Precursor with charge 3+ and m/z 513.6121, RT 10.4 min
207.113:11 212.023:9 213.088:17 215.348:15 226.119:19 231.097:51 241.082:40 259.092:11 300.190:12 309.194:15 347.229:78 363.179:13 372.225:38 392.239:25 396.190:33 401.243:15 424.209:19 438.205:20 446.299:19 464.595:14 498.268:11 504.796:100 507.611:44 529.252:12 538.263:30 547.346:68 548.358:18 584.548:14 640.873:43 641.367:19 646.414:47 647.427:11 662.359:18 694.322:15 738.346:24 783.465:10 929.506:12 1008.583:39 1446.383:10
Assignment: EESGKPGAHVTVK(lac)K
Confidence in the match: 85%
Other possibilities: -
Mods: lactylation on K13
Elemental formula: C66H111N19O23
Monoisotopic mass: 1537.8100 Da
Error: +2.9 ppm
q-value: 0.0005
From protein: Heterogeneous nuclear ribonucleoproteins A2/B1 (HNRNPA2B1, P22626)
Organism: Homo sapiens
Neutral mass: 1537.814 Da
Residues whose order the peaks leave open: S3-K5, P6-A8, K13-K14
Peak assignments:
  504.796 y9^2
  347.229 y2
  547.346 y4
  231.097 a2
  646.414 y5
  507.611 parent-H2O^3
  640.873 y12^2
  241.082 b2-H2O
  1008.583 y9
  538.263 b11-H2O^2
  392.239 y6^2
  738.346 b8-H2O
  438.205 b9-H2O^2
  226.119 int(PGA)
  446.299 y3
  363.179 int(PGAH)
  300.190 int(VK(lac))
  259.092 b2
  783.465 y6

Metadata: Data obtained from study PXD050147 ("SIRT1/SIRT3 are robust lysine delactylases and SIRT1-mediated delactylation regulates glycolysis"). The sample analysed here came from Homo sapiens. Sample conditions: strain: HepG2; material: cells; health: hepatoblastoma; genotype: wild type; extract: lysine lactylation peptide enrichment (pan anti-Kla). The protein sample was treated with trypsin for digestion. Instrument = Q Exactive HF; fragmentation = HCD.